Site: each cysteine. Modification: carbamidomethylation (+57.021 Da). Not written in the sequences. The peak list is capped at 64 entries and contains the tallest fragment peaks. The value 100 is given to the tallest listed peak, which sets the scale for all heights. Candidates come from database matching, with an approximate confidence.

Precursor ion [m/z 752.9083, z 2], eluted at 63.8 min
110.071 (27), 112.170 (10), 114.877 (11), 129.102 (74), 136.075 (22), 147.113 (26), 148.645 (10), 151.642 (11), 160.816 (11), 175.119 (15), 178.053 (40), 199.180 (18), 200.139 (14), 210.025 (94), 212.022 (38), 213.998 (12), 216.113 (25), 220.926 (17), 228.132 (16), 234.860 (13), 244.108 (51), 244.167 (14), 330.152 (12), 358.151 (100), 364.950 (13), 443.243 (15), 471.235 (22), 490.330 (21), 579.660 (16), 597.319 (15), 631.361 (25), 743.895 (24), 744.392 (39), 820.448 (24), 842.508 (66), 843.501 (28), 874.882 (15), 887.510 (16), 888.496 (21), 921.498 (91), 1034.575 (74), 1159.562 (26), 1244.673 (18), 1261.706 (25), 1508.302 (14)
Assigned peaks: y1-H2O at 129.102, y1 at 147.113, int NI-CO at 200.139, a2 at 216.113, int NI at 228.132, b2 at 244.108, a3 at 330.152, b3 at 358.151, b4 at 471.235, y4 at 490.330, y11++ at 631.361, parent-H2O++ at 743.895, parent-NH3++ at 744.392, y7 at 820.448, y8 at 921.498, y9 at 1034.575, y11-NH3 at 1244.673, y11 at 1261.706
First choice: GWNILTNSEKSKK
How sure: near certain
Alternatives: none in contention
Modified residues: none
Molecular formula: C66H109N19O21
Precursor mass error: -1.7 ppm
Bonds covered: 7 of 12
Observed mass: 1503.802 Da

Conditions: Species listed for the study: Homo sapiens and Mus musculus. The peptides come from proteins digested with trypsin. Spectra were acquired on Q Exactive.